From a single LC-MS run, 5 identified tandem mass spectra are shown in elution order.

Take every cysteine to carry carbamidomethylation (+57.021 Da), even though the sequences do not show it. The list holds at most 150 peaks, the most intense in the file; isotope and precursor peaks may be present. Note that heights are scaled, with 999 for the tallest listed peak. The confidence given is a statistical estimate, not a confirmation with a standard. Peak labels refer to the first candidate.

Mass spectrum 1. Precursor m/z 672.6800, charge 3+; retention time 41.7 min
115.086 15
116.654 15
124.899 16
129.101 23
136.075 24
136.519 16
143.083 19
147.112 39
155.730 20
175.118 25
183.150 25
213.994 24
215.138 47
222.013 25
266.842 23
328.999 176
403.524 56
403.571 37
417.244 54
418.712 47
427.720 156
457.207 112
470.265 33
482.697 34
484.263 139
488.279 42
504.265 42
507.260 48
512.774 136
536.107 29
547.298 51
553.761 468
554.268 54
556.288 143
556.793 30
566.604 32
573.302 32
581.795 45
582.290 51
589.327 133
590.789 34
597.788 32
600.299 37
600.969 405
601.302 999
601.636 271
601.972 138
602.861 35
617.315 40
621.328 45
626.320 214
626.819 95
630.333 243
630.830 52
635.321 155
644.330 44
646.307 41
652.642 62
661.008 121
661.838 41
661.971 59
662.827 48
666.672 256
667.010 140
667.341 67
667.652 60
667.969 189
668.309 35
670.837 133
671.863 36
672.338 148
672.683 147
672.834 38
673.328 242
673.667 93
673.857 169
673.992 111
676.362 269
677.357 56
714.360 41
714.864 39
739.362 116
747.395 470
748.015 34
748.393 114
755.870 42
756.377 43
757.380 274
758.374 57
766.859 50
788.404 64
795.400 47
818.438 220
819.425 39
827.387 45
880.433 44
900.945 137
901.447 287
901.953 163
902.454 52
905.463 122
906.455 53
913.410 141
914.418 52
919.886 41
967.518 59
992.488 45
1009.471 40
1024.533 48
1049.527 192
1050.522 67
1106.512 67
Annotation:
175.118 → y1 +R
417.244 → y3 +LE
488.279 → y4 +A
589.327 → y5 +T
676.362 → y6 +S
747.395 → y7 +A
818.438 → y8 +A
905.463 → y9 +S
992.488 → y10 +S
1049.527 → y11 +G
581.795 → y12^2+ +L
630.333 → y13^2+ +P
573.302 → b5
757.380 → b7 +PS
427.720 → b8^2+ +P
967.518 → b9 +L
484.263 → b9^2+
1024.533 → b10 +G
512.774 → b10^2+
556.288 → b11^2+ +S
635.321 → b13^2+ +SA
670.837 → b14^2+ +A
714.360 → b15^2+ +S
470.265 → y4-H2O
621.328 → y13-H2O^2+
739.362 → b7-H2O
418.712 → b8-H2O^2+
504.265 → b10-NH3^2+
590.789 → b12-H2O^2+
626.320 → b13-H2O^2+
661.838 → b14-H2O^2+
755.870 → b16-H2O^2+
756.377 → b16-NH3^2+
666.672 → prec-H2O^3+
672.683 → prec^3+
556.793 → b11^2+ isotope
626.819 → b13-H2O^2+ isotope
630.830 → y13^2+ isotope
667.010 → prec-H2O^3+ isotope
667.341 → prec-H2O^3+ 2nd isotope
714.864 → b15^2+ isotope
748.393 → y7 isotope
1050.522 → y11 isotope
First choice: (+42.01)-SRSLSPSPLGSSAASTALER (almost certain, 99%)

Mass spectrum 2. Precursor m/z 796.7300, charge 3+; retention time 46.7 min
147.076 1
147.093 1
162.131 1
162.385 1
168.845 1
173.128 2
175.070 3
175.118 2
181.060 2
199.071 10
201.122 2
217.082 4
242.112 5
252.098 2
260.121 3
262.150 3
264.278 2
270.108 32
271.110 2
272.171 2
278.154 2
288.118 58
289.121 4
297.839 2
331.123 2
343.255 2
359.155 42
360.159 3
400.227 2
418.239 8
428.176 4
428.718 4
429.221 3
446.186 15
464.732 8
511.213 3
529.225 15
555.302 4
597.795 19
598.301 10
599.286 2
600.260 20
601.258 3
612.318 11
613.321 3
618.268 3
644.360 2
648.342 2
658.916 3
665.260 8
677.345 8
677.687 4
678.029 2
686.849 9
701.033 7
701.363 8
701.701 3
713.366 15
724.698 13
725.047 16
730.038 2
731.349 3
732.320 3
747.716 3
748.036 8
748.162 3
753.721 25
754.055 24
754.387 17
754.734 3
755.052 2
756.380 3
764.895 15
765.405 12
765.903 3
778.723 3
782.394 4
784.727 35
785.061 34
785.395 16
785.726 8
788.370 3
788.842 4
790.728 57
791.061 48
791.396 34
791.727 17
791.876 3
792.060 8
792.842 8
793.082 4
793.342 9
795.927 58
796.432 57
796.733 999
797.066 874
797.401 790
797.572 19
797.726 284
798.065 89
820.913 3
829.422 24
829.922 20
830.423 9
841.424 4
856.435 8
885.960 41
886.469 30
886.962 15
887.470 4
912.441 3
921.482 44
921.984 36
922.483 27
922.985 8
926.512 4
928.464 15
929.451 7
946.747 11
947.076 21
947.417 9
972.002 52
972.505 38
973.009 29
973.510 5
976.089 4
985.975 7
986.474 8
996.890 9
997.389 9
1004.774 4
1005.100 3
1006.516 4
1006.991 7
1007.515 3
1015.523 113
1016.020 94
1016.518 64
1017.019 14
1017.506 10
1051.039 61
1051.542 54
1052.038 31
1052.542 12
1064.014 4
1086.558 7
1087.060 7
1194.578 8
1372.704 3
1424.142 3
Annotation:
175.118 → y1 +R
262.150 → y2 +S
418.239 → y4 +GV
555.302 → y5 +H
278.154 → y5^2+
612.318 → y6 +G
713.366 → y7 +T
841.424 → y8 +Q
928.464 → y9 +S
464.732 → y9^2+
1372.704 → y13
686.849 → y13^2+
764.895 → y14^2+ +R
829.422 → y15^2+ +E
885.960 → y16^2+ +L
921.482 → y17^2+ +A
972.002 → y18^2+ +T
1015.523 → y19^2+ +S
1051.039 → y20^2+ +A
701.033 → y20^3+
1086.558 → y21^2+ +A
753.721 → y22^3+ +S
217.082 → b2 +(+42.01)-SS
288.118 → b3 +A
359.155 → b4 +A
446.186 → b5 +S
618.268 → b7 +TA
731.349 → b8 +L
985.975 → b19^2+
1064.014 → b21^2+ +GV
400.227 → y4-H2O
756.380 → y14-NH3^2+
820.913 → y15-NH3^2+
1006.516 → y19-H2O^2+
199.071 → b2-H2O
270.108 → b3-H2O
428.176 → b5-H2O
529.225 → b6-H2O
600.260 → b7-H2O
260.121 → a3
790.728 → prec-H2O^3+
796.733 → prec^3+
173.128 → int(LS-CO)
201.122 → int(LS)
271.110 → b3-H2O isotope
289.121 → b3 isotope
360.159 → b4 isotope
601.258 → b7-H2O isotope
613.321 → y6 isotope
701.363 → y20^3+ isotope
701.701 → y20^3+ 2nd isotope
754.055 → y22^3+ isotope
754.387 → y22^3+ 2nd isotope
791.061 → prec-H2O^3+ isotope
791.396 → prec-H2O^3+ 2nd isotope
791.727 → prec-H2O^3+ 3rd isotope
797.066 → prec^3+ isotope
797.401 → prec^3+ 2nd isotope
829.922 → y15^2+ isotope
830.423 → y15^2+ 2nd isotope
886.469 → y16^2+ isotope
921.984 → y17^2+ isotope
922.483 → y17^2+ 2nd isotope
922.985 → y17^2+ 3rd isotope
972.505 → y18^2+ isotope
973.009 → y18^2+ 2nd isotope
973.510 → y18^2+ 3rd isotope
986.474 → b19^2+ isotope
1016.020 → y19^2+ isotope
1016.518 → y19^2+ 2nd isotope
1017.019 → y19^2+ 3rd isotope
1051.542 → y20^2+ isotope
1052.038 → y20^2+ 2nd isotope
1052.542 → y20^2+ 3rd isotope
1087.060 → y21^2+ isotope
First choice: (+42.01)-SSAASTALERPSFLSQTGHGVSR (almost certain, 99%)

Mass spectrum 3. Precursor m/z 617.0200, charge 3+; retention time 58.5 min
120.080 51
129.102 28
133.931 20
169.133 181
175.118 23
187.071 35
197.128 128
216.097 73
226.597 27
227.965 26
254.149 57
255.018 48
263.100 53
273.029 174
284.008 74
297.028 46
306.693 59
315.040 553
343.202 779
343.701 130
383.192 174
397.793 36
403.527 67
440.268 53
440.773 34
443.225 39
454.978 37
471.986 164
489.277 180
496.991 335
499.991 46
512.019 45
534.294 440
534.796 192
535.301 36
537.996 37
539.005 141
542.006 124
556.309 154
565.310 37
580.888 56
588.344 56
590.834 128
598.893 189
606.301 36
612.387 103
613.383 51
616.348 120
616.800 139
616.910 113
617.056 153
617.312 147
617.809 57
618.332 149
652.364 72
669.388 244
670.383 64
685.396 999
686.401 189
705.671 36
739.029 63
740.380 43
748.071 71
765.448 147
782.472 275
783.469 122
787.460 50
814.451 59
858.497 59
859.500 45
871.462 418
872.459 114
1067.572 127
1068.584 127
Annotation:
175.118 → y1 +R
489.277 → y4 +TNV
588.344 → y5 +V
685.396 → y6 +P
343.202 → y6^2+
814.451 → y7 +E
871.462 → y8 +G
1067.572 → y10 +PV
534.294 → y10^2+
590.834 → y11^2+ +L
216.097 → b2 +TN
443.225 → b4 +VQ
556.309 → b5 +I
669.388 → b6 +L
782.472 → b7 +L
652.364 → b6-NH3
765.448 → b7-NH3
169.133 → int(PV-CO)
187.071 → int(GE)
197.128 → int(PV)
254.149 → int(PVG)
383.192 → int(PVGE)
343.701 → y6^2+ isotope
534.796 → y10^2+ isotope
535.301 → y10^2+ 2nd isotope
686.401 → y6 isotope
783.469 → b7 isotope
872.459 → y8 isotope
1068.584 → y10 isotope
First choice: TNVQILLPVGEPVTNVR (almost certain, 99%)

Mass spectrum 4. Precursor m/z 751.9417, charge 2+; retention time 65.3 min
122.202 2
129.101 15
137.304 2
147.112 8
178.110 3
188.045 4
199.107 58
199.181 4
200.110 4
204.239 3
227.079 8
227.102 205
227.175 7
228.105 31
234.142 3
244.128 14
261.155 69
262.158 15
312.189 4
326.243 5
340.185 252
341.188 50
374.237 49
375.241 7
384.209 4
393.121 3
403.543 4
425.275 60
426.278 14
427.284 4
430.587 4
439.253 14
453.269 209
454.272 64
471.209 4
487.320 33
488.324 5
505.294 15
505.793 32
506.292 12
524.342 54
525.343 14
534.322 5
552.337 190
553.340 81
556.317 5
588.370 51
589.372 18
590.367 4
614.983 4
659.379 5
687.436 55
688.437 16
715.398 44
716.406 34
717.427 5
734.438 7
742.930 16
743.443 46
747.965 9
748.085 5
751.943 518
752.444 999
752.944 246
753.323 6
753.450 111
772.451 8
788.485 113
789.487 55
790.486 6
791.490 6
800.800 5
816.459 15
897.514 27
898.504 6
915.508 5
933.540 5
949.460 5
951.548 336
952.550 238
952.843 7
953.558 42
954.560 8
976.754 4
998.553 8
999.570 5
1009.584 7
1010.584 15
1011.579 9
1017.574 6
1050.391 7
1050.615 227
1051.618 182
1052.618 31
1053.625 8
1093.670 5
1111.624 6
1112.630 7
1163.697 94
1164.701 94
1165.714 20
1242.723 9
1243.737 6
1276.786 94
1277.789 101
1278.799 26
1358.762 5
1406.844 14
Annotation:
147.112 → y1 +K
261.155 → y2 +N
374.237 → y3 +I
487.320 → y4 +L
588.370 → y5 +T
687.436 → y6 +V
788.485 → y7 +T
951.548 → y8 +Y
1050.615 → y9 +V
1163.697 → y10 +L
1276.786 → y11 +L
227.102 → b2 +PE
340.185 → b3 +L
453.269 → b4 +L
552.337 → b5 +V
715.398 → b6 +Y
915.508 → b8 +TV
1242.723 → b11 +TLI
129.101 → y1-H2O
244.128 → y2-NH3
933.540 → y8-H2O
534.322 → b5-H2O
998.553 → b9-H2O
199.107 → a2
312.189 → a3
425.275 → a4
524.342 → a5
742.930 → prec-H2O^2+
751.943 → prec^2+
199.181 → int(LL-CO)
227.175 → int(LL)
326.243 → int(LLV)
200.110 → a2 isotope
228.105 → b2 isotope
262.158 → y2 isotope
341.188 → b3 isotope
375.241 → y3 isotope
426.278 → a4 isotope
427.284 → a4 2nd isotope
454.272 → b4 isotope
488.324 → y4 isotope
525.343 → a5 isotope
553.340 → b5 isotope
589.372 → y5 isotope
688.437 → y6 isotope
716.406 → b6 isotope
789.487 → y7 isotope
790.486 → y7 2nd isotope
791.490 → y7 3rd isotope
952.550 → y8 isotope
953.558 → y8 2nd isotope
954.560 → y8 3rd isotope
1051.618 → y9 isotope
1052.618 → y9 2nd isotope
1053.625 → y9 3rd isotope
1164.701 → y10 isotope
1165.714 → y10 2nd isotope
1243.737 → b11 isotope
1277.789 → y11 isotope
1278.799 → y11 2nd isotope
First choice: PELLVYTVTLINK (almost certain, 99%)

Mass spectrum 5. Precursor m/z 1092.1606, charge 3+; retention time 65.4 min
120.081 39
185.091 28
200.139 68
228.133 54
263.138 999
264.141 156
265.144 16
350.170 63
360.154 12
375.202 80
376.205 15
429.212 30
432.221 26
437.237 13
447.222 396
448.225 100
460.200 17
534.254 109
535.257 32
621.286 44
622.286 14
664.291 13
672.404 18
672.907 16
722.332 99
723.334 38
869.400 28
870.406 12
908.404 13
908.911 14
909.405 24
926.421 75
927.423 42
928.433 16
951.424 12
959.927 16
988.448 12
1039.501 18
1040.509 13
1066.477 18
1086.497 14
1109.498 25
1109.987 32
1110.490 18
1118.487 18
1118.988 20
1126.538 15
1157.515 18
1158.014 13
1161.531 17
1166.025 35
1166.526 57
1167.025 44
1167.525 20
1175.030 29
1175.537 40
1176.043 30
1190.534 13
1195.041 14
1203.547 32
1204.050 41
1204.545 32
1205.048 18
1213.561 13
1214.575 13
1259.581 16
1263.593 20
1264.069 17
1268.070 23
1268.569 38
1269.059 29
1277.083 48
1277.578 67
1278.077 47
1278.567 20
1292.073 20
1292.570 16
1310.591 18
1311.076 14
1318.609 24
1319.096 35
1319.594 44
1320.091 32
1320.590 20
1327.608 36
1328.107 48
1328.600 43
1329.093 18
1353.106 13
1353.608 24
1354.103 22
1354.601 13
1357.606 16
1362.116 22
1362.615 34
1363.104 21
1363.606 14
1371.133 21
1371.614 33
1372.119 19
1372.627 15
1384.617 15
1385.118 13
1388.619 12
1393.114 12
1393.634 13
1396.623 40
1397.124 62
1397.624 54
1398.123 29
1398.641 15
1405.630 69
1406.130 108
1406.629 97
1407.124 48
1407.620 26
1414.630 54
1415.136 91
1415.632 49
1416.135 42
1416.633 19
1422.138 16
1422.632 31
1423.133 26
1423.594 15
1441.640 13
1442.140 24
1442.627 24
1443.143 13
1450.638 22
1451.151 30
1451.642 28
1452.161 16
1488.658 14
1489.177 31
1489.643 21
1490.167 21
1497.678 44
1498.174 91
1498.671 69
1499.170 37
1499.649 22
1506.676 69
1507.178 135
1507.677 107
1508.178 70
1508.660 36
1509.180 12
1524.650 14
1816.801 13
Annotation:
263.138 → y2 +PF
350.170 → y3 +S
447.222 → y4 +P
534.254 → y5 +S
621.286 → y6 +S
722.332 → y7 +T
869.400 → y8 +F
926.421 → y9 +G
1039.501 → y10 +L
1126.538 → y11 +S
1213.561 → y12 +S
1357.606 → y14 +GS
1422.138 → y27^2+
1450.638 → y28^2+ +G
228.133 → b2 +NL
375.202 → b3 +F
432.221 → b4 +G
1816.801 → b16
1118.487 → b21^2+
1175.030 → b22^2+ +L
1203.547 → b23^2+ +G
1277.083 → b24^2+ +F
1327.608 → b25^2+ +T
1371.133 → b26^2+ +S
1414.630 → b27^2+ +S
1506.676 → b29^2+ +PS
429.212 → y4-H2O
908.404 → y9-H2O
1441.640 → y28-H2O^2+
1066.477 → b20-NH3^2+
1109.498 → b21-H2O^2+
1166.025 → b22-H2O^2+
1166.526 → b22-NH3^2+
1268.070 → b24-H2O^2+
1318.609 → b25-H2O^2+
1362.116 → b26-H2O^2+
1405.630 → b27-H2O^2+
1497.678 → b29-H2O^2+
1498.174 → b29-NH3^2+
200.139 → a2
1086.497 → prec-NH3^3+
185.091 → int(SP)
437.237 → int(PPLE)
120.081 → immonium F
264.141 → y2 isotope
265.144 → y2 2nd isotope
376.205 → b3 isotope
448.225 → y4 isotope
535.257 → y5 isotope
622.286 → y6 isotope
723.334 → y7 isotope
870.406 → y8 isotope
927.423 → y9 isotope
928.433 → y9 2nd isotope
1040.509 → y10 isotope
1118.988 → b21^2+ isotope
1167.025 → b22-NH3^2+ isotope
1167.525 → b22-NH3^2+ 2nd isotope
1175.537 → b22^2+ isotope
1176.043 → b22^2+ 2nd isotope
1204.050 → b23^2+ isotope
1204.545 → b23^2+ 2nd isotope
1205.048 → b23^2+ 3rd isotope
1214.575 → y12 isotope
1268.569 → b24-H2O^2+ isotope
1277.578 → b24^2+ isotope
1278.077 → b24^2+ 2nd isotope
1328.107 → b25^2+ isotope
1328.600 → b25^2+ 2nd isotope
1329.093 → b25^2+ 3rd isotope
1362.615 → b26-H2O^2+ isotope
1406.130 → b27-H2O^2+ isotope
1406.629 → b27-H2O^2+ 2nd isotope
1407.124 → b27-H2O^2+ 3rd isotope
1415.136 → b27^2+ isotope
1415.632 → b27^2+ 2nd isotope
1416.135 → b27^2+ 3rd isotope
1422.632 → y27^2+ isotope
1423.133 → y27^2+ 2nd isotope
1442.140 → y28-H2O^2+ isotope
1451.151 → y28^2+ isotope
1451.642 → y28^2+ 2nd isotope
1498.671 → b29-NH3^2+ isotope
1499.170 → b29-NH3^2+ 2nd isotope
1507.178 → b29^2+ isotope
1507.677 → b29^2+ 2nd isotope
1508.178 → b29^2+ 3rd isotope
First choice: NLFGPPLESAFDHEDFTGSSSLGFTSSPSPF (almost certain, 99%)

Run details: The sample is from Homo sapiens. The fragments were produced by HCD.